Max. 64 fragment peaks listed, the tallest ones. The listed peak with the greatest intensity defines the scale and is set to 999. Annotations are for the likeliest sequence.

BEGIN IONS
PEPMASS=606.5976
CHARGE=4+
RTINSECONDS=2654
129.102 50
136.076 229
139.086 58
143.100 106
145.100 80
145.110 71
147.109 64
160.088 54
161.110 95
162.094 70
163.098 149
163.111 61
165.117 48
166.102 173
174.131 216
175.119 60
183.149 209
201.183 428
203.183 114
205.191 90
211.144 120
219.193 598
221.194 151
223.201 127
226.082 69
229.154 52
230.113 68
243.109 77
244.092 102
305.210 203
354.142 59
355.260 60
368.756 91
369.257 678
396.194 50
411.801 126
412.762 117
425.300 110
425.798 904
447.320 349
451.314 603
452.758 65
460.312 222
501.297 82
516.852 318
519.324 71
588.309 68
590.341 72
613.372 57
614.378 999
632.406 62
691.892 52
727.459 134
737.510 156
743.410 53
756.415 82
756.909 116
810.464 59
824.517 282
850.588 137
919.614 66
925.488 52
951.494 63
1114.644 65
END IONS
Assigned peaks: 451.314 = y1; 614.378 = y2; 727.459 = y3; 824.517 = y4; 412.762 = y4²⁺; 737.510 = b1; 369.257 = b1²⁺; 850.588 = b2; 425.798 = b2²⁺; 501.297 = b3²⁺; 743.410 = b7²⁺; 183.149 = internal PL-CO; 211.144 = internal PL; 243.109 = internal QN; 244.092 = internal DQ; 136.076 = immonium Y; 305.210 = tag ion
Best hit: [+304.2054]-K[+304.2054]IC[+47.9847]LDQQNPLYK[+304.2054]
Posterior probability: 40%
Measured neutral mass: 2422.361 Da

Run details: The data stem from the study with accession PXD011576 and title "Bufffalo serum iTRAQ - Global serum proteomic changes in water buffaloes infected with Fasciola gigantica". Sampled organism(s): Bos taurus. Experimental condition: material: serum; extract: abundant protein depletion (ProteoMiner), tryptic peptides. Proteins were digested with trypsin. Setup: LTQ Orbitrap, HCD.